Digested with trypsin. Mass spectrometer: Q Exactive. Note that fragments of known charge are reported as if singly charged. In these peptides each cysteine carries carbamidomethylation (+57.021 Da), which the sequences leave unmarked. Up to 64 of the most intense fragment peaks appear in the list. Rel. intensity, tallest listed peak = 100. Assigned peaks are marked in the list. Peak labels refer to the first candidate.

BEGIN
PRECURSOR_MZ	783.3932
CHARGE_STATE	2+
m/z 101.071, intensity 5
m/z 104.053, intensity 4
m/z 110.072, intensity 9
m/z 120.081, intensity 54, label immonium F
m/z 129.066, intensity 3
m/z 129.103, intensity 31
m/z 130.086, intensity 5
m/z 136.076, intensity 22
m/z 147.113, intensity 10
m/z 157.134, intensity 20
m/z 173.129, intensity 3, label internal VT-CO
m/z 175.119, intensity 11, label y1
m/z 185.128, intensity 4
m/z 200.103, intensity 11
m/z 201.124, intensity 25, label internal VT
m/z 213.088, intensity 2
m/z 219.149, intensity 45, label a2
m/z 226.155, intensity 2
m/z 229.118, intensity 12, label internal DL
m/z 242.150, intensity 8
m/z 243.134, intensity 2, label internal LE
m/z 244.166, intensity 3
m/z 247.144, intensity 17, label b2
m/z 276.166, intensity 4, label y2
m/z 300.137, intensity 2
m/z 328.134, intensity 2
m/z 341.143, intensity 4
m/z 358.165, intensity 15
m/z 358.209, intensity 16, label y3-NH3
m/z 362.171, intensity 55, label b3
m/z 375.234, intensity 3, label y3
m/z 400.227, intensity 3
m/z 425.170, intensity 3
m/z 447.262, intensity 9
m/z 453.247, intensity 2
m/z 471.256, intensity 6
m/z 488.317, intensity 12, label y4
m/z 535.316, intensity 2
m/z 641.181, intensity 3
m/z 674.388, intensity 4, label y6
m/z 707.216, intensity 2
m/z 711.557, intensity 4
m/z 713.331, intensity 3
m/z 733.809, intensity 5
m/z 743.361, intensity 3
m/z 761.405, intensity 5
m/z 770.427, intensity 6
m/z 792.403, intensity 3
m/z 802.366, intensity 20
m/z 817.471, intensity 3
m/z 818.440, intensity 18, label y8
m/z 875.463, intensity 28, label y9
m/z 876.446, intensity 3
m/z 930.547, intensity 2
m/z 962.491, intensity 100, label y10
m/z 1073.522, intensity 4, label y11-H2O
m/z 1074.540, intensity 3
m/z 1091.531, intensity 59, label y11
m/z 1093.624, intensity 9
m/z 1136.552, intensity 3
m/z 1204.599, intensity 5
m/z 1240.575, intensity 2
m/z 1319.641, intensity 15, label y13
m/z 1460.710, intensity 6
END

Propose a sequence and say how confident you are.
FVDLESGGSGEIVTR
ID confidence: 99%

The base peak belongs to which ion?
The peak at m/z 962.491 is assigned to y10, which represents the last 10 residues (SGGSGEIVTR), charge 1+.

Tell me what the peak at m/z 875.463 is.
m/z 875.463 represents y9, namely the last 9 residues (GGSGEIVTR), charge 1+.

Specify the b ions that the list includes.
b2 and b3.